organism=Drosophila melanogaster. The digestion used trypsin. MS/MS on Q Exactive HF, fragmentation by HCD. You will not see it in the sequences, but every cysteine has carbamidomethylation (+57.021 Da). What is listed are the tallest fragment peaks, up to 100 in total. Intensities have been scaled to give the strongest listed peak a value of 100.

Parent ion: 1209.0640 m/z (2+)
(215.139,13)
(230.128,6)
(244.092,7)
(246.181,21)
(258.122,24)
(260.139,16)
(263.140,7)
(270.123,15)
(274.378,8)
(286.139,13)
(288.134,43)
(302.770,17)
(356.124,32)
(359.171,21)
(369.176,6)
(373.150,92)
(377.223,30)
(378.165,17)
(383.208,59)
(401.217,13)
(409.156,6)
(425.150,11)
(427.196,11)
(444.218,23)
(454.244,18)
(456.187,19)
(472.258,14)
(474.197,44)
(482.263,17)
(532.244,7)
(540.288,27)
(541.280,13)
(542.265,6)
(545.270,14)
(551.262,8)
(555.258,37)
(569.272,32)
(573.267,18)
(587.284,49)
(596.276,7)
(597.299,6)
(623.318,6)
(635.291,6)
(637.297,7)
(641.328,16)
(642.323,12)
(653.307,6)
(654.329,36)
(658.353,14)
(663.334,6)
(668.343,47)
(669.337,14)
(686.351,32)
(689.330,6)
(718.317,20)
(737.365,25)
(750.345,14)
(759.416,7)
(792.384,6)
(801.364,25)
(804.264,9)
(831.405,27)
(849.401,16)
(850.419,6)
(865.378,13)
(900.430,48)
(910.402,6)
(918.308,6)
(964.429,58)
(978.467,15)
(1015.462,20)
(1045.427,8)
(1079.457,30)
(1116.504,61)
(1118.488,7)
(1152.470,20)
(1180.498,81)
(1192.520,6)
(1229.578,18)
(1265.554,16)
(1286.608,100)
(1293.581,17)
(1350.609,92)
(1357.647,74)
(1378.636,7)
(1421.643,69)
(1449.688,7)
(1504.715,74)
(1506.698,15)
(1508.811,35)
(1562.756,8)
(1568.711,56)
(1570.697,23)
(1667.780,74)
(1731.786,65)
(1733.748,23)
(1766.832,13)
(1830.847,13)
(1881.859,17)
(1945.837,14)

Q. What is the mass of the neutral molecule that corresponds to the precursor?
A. 2416.113 Da; that is (m/z − 1.00728) times 2.

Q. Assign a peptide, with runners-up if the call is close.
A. LTWADVYFAGITDYM[Oxidation]NYMVK, probability 99%

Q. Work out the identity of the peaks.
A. 215.139 = b2, 230.128 = internal-WA-CO, 246.181 = y2, 258.122 = internal-WA, 260.139 = internal-TW-CO, 263.140 = internal-VY, 270.123 = internal-TW-H2O, 286.139 = internal-ADV, 288.134 = internal-TW, 359.171 = internal-TWA, 373.150 = internal-WAD, 377.223 = y3, 378.165 = internal-DVY, 383.208 = b3-H2O, 401.217 = b3, 409.156 = internal-NYM, 425.150 = internal-YM[Oxidation]N, 454.244 = b4-H2O, 472.258 = b4, 474.197 = internal-TWAD, 540.288 = y4, 569.272 = b5-H2O, 587.284 = b5, 637.297 = y5-NH3, 654.329 = y5, 658.353 = a6, 668.343 = b6-H2O, 686.351 = b6, 737.365 = y6-CH4SO, 801.364 = y6, 831.405 = b7-H2O, 900.430 = y7-CH4SO, 964.429 = y7, 978.467 = b8-H2O, 1015.462 = y8-CH4SO, 1079.457 = y8, 1116.504 = y9-CH4SO, 1180.498 = y9, 1286.608 = y11-CH4SO, 1293.581 = y10, 1350.609 = y11, 1357.647 = y12-CH4SO, 1421.643 = y12, 1504.715 = y13-CH4SO, 1568.711 = y13, 1667.780 = y14-CH4SO, 1731.786 = y14, 1830.847 = y15

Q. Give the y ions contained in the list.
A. y2, y3, y4, y5, y6, y7, y8, y9, y10, y11, y12, y13, y14 and y15.